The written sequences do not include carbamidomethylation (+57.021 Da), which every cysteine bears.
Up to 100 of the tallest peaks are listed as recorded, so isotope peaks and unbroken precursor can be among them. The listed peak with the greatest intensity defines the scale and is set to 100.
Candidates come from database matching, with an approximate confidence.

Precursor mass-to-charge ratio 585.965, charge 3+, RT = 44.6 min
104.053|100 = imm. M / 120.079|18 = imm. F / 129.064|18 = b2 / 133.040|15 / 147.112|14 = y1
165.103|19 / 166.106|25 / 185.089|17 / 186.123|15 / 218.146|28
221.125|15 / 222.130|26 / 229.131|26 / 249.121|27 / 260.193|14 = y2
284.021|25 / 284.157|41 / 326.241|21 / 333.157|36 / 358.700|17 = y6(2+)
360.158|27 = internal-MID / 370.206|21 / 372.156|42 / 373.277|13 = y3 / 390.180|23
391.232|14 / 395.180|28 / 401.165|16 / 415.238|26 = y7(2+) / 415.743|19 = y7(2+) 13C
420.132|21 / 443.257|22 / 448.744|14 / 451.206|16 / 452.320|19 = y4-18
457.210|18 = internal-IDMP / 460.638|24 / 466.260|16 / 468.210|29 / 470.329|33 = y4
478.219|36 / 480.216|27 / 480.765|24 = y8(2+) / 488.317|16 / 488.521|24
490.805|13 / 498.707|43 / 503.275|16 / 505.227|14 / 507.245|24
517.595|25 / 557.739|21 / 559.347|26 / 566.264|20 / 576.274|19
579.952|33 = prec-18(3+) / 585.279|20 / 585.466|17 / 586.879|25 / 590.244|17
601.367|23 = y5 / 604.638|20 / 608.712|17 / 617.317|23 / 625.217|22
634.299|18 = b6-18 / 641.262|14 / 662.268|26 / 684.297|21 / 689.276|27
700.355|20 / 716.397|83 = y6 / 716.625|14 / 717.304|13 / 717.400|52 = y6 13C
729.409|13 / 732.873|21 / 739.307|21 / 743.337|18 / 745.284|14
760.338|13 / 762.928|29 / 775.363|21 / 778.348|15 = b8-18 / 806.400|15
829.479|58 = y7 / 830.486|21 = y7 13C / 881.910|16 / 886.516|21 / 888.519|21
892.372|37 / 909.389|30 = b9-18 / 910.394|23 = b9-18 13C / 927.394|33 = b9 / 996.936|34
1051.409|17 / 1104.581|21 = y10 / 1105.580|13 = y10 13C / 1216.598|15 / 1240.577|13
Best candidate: GAFTFQGSMIDMPLLK (0.99)
Calculated mass: 1754.8735 Da
Matched intensity: 33%
Protein match: Citramalyl-CoA lyase, mitochondrial (CLYBL, Q8N0X4)
Position in protein: 310-325
Protein's organism: Homo sapiens
Measured neutral mass: 1754.873 Da

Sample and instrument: Sample organism: Homo sapiens. Proteomic effects of CRISPR/Cas9-mediated POR knockdown in the human hepatic cell line HepaRG were studied. Two independent POR knockdown lines were compared with a vector control line using label-free LC-MS/MS, with three biological replicates each. Sample conditions: strain: HepaRG; material: differentiated HepaRG cells; genotype: vector control. The peptides result from digestion with trypsin. Analysis was carried out on 6550 iFunnel Q-TOF LC/MS.